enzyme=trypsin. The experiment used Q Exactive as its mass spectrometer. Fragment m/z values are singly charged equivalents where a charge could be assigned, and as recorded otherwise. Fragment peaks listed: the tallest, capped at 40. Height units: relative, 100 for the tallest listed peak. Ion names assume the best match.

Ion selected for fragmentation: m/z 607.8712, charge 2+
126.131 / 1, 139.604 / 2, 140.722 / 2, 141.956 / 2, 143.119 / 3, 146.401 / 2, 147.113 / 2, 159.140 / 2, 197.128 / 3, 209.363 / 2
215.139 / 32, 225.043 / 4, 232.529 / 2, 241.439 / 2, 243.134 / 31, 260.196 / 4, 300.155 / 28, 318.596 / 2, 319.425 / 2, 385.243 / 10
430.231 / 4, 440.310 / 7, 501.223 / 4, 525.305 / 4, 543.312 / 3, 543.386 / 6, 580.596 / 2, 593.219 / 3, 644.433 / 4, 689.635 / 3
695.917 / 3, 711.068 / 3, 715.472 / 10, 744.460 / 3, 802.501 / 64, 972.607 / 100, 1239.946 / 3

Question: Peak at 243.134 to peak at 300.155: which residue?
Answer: The separation is 57.021, consistent with glycine (G) at residue mass 57.021.

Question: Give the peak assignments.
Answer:
y1 +K 147.11
y2 +L 260.20
y5 +GIL 543.39
y6 +T 644.43
y7 +A 715.47
y8 +S 802.50
y10 +GL 972.61
b2 +LE 243.13
b3 +G 300.16
a2 215.14
int. TGIL 385.24

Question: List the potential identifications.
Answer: LEGLSATGILLK
Confidence: confident

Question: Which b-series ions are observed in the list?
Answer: b2 and b3.

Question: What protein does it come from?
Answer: Protein kinase superfamily protein (AN1_LOCUS10583, A0A654F213), residues 161 to 172 (other genes whose proteins hold it: 1).

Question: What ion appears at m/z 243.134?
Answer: mz=243.134; ion=b2; description=the first 2 residues (LE), charge 1+